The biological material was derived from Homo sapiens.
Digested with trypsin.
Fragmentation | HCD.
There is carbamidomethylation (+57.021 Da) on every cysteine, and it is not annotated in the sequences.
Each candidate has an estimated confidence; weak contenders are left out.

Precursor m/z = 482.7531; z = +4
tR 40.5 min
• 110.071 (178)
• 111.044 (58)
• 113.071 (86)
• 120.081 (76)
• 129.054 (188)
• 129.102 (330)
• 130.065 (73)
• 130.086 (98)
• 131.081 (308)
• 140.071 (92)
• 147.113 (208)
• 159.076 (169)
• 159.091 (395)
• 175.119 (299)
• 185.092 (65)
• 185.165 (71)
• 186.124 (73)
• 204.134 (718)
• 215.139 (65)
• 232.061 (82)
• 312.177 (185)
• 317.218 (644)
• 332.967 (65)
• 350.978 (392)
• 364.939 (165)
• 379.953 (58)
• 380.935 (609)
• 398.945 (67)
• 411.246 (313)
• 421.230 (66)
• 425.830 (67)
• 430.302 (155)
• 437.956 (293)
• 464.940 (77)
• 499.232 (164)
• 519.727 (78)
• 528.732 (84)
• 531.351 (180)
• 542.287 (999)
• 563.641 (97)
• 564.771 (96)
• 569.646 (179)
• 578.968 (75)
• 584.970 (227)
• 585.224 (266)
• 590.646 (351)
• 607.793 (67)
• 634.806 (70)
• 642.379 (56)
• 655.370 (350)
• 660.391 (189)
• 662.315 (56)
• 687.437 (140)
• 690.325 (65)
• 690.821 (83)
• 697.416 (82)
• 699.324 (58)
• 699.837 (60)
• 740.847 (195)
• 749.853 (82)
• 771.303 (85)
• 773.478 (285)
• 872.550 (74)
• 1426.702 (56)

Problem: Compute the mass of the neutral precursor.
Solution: The calculation (m/z − 1.00728) × 4 returns 1926.983 Da.

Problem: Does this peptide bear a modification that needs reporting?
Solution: Yes, oxidation on M5.

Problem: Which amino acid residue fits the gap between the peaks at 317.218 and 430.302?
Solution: The gap amounts to 113.084; the matching residue is leucine or isoleucine (L/I) at residue mass 113.084.

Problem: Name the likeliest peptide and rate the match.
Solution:
1. GTNDM(+15.99)KQQHVIETLIGK - confident

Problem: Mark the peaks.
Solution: y1 147.113; y2 204.134; y3 317.218; y4 430.302; y5 531.351; y6 660.391; y7 773.478; y8 872.550; y12 2+ 697.416; y15 3+ 590.646; b2 159.076; b9 2+ 528.732; b11 2+ 634.806; b12 2+ 699.324; b13 2+ 749.853; y1-H2O 129.102; y1-NH3 130.086; y2-H2O 186.124; y6-H2O 642.379; b9-H2O 2+ 519.727; b12-H2O 2+ 690.325; b12-NH3 2+ 690.821; b13-H2O 2+ 740.847; a2 131.081; imm H 110.071

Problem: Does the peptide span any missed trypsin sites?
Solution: 1, namely after K6.

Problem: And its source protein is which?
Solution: T-complex protein 1 subunit epsilon (CCT5, P48643), residues 497 to 513.

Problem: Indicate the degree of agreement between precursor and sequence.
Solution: The deviation from the calculated m/z of 482.7531 is 0.0 ppm.